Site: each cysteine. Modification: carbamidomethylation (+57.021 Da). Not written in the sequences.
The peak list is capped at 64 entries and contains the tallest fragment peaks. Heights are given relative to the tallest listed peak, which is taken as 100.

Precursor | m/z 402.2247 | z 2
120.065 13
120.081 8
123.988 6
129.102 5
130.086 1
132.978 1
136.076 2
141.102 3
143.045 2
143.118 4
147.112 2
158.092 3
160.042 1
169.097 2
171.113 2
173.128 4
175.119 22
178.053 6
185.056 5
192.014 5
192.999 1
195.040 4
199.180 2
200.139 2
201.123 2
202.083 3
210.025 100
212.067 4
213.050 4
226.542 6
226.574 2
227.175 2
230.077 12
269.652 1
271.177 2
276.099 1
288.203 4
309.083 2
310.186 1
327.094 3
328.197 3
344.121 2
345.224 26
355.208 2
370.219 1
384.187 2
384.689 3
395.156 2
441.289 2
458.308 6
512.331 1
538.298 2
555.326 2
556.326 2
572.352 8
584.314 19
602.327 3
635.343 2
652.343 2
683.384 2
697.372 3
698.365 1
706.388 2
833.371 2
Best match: PAVQFGGK - 35%
Peaks accounted for:
Imm-F: 120.081
y1-H2O: 129.102
y1-NH3: 130.086
a2: 141.102
y1: 147.112
b2: 169.097
y6: 635.343
y7: 706.388

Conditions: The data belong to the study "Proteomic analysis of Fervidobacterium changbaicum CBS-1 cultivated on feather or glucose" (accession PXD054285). Sampled organism(s): Fervidobacterium changbaicum. Proteins were digested with trypsin. Instrument used: Orbitrap Exploris 480.